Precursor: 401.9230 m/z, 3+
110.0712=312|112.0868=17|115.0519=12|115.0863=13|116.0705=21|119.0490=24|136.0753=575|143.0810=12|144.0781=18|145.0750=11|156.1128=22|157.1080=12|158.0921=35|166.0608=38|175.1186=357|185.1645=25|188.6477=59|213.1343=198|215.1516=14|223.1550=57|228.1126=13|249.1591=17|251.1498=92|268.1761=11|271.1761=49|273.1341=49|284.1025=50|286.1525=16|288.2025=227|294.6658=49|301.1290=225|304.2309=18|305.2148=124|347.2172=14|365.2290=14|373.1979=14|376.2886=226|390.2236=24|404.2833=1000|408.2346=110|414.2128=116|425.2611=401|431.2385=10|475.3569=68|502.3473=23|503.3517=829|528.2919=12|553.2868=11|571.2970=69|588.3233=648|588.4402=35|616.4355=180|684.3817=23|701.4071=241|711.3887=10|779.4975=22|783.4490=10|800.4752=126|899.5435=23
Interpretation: (+304.21)-VVIYHLR
Match probability: 0.99
Also possible: n/a
Modified residues: a TMTpro tag on the N-terminus; Theoretical neutral mass: 1202.7460 Da; Matched intensity: 92%; From protein: Nuclear receptor 2C2-associated protein (NR2C2AP, Q86WQ0); Location: 127-133; Taxon: Homo sapiens; Measured neutral mass: 1202.747 Da; Residues the ladder does not order: none
Assignments: y(1) (175.1186), y(2) (288.2025), y(3) (425.2611), y(3) 2+ (213.1343), y(4) (588.3233), y(4) 2+ (294.6658), y(5) (701.4071), y(6) (800.4752), b(1) (404.2833), b(2) (503.3517), b(3) (616.4355), b(4) (779.4975), y(1)-H2O (157.1080), y(1)-NH3 (158.0921), y(2)-NH3 (271.1761), y(3)-NH3 (408.2346), y(4)-NH3 (571.2970), y(4)-NH3 2+ (286.1525), y(5)-NH3 (684.3817), y(6)-NH3 (783.4490), a(1) (376.2886), a(2) (475.3569), a(3) (588.4402), int(HL-CO) (223.1550), int(HL) (251.1498), int(YH-CO) (273.1341), int(YH) (301.1290), int(IYH) (414.2128), Imm-H (110.0712), Imm-R-NH3 (112.0868), Imm-Y (136.0753), tag ion (305.2148)

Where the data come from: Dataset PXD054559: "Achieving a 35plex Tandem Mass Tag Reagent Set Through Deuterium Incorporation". Species of origin: Homo sapiens. Sample details: material: cells. For digestion, trypsin was used. The fragmentation method was HCD.